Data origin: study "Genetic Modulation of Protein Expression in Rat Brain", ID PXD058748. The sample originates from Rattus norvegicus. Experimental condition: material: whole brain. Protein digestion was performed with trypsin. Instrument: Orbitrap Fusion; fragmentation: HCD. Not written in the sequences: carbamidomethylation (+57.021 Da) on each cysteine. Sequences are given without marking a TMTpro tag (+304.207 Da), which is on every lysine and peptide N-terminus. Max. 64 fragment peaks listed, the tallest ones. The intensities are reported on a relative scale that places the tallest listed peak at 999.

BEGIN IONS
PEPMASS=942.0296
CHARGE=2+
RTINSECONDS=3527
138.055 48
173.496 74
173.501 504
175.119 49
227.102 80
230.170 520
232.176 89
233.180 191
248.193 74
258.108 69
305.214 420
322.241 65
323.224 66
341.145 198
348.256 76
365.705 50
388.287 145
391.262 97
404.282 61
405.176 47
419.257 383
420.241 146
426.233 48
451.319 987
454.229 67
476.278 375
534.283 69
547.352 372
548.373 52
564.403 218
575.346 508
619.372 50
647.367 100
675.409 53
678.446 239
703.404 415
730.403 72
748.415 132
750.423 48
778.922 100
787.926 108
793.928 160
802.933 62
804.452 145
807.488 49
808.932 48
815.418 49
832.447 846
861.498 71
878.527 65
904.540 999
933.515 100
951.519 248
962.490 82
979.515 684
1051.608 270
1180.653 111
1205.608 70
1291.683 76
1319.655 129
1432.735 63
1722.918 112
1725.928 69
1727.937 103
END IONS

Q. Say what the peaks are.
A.
y1 451.319
y2 564.403
y3 678.446
y4 807.488
y5 904.540
y6 1051.608
y7 1180.653
b1 419.257
b2 476.278
b3 575.346
b4 703.404
b5 832.447
b6 979.515
b8 1205.608
b9 1319.655
b10 1432.735
y8-NH3 1291.683
b5-NH3 815.418
b6-NH3 962.490
a1 391.262
a3 547.352
a4 675.409
a5 804.452
a6 951.519
p-NH3++ 933.515
int. PE 227.102
int. QE 258.108
int. PEN 341.145
int. QEF 405.176
int. PENI 454.229
intact tag 305.214

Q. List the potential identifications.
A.
- NGVQEFPENIK [confident, 99%]

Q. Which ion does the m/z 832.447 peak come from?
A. m/z 832.447 corresponds to b5, i.e. the first 5 residues (NGVQE), charge 1+.